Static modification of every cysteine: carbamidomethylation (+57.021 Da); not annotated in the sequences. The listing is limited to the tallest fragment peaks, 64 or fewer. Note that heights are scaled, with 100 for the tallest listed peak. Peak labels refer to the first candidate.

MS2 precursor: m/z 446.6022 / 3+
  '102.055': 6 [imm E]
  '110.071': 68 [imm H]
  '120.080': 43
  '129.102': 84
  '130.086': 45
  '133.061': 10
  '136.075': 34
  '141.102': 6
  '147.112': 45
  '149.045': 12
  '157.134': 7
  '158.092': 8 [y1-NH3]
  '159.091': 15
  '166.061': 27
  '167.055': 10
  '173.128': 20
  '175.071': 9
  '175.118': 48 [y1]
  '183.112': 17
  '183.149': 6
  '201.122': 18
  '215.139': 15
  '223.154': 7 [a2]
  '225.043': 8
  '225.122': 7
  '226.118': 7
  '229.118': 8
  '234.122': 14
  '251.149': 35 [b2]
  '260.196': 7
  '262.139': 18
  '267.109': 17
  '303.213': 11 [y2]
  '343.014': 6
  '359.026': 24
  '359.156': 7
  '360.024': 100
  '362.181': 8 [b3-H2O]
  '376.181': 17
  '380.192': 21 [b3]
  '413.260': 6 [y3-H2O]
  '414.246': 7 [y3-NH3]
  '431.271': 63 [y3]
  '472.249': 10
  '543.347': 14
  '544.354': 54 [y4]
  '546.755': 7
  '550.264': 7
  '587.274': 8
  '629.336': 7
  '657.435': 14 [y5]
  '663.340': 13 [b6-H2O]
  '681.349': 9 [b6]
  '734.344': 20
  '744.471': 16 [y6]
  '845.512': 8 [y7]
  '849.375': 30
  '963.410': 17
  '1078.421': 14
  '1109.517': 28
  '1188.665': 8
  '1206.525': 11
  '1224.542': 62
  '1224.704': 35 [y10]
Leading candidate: IHELTSLIQKR
Probability correct: 0.99
Not ruled out: none close
Modified residues: none; Molecular formula: C59H104N18O17; Error: +1.6 ppm; Bond coverage: 10 of 10; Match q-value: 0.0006; Protein match: Small ribosomal subunit protein uS3 (DASC09_042380, A0AAV5QRY9); Location: 66-76

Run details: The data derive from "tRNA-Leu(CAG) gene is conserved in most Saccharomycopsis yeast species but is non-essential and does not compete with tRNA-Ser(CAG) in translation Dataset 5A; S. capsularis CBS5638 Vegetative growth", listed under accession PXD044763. The sample derives from Saccharomycopsis capsularis. Sample details: strain: CBS5638; material: cells; time: 3 days (vegetative growth); medium: YPD agar. The protease here was trypsin. The data come from Q Exactive. Fragment peaks have been charge-reduced to 1+ wherever their charge could be determined.